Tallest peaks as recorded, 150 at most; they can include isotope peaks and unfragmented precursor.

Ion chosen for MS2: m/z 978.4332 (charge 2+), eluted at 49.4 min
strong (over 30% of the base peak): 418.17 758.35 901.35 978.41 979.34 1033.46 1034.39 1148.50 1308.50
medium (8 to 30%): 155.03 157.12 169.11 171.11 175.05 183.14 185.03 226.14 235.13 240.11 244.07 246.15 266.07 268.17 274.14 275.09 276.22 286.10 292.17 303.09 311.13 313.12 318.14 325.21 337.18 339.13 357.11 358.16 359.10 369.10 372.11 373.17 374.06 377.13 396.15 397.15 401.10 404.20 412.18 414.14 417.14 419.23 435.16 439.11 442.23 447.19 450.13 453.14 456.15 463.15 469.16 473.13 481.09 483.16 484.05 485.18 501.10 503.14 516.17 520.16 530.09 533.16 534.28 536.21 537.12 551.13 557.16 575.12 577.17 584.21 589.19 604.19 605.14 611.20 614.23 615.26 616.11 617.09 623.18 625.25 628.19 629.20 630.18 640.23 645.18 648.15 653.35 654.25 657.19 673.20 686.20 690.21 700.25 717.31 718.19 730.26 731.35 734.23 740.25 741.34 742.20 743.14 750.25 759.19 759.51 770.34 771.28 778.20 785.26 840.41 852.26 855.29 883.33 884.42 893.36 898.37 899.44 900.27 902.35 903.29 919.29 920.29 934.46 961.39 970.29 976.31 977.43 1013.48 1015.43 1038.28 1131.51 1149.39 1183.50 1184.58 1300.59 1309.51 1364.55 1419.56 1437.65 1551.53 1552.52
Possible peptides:
1. FSGLDQC[Carbamidomethyl]DGGW[Oxidation]LADGSVR, probability 90%
Modifications: carbamidomethylation on C7 and oxidation on W11
Chemical formula: C82H122N24O30S
Precursor mass error: +2.0 ppm
Cleavages seen: 13 of 17
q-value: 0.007
Neutral mass: 1954.852 Da
Peak assignments:
m/z 175.05: y1
m/z 235.13: b2
m/z 274.14: y2
m/z 292.17: b3
m/z 377.13: a4
m/z 418.17: y4
m/z 419.23: y4 isotope
m/z 516.17: y5-NH3
m/z 520.16: b5
m/z 533.16: y5
m/z 534.28: y5 isotope
m/z 604.19: y6
m/z 605.14: y6 isotope
m/z 630.18: b6-H2O
m/z 648.15: b6
m/z 717.31: y7
m/z 718.19: y7 isotope
m/z 901.35: y8-H2O
m/z 1015.43: y10-H2O
m/z 1033.46: y10
m/z 1148.50: y11
m/z 1149.39: y11 isotope
m/z 1308.50: y12
m/z 1309.51: y12 isotope
m/z 1419.56: y13-NH3
m/z 1551.53: y14
m/z 1552.52: y14 isotope

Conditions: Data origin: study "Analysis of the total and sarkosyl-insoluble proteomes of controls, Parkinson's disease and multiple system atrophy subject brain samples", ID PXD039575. The analysed material came from Homo sapiens. Proteins were digested with trypsin. Instrument: Orbitrap Fusion Lumos; fragmentation: HCD. Expect fragment mass errors of up to 0.5 m/z.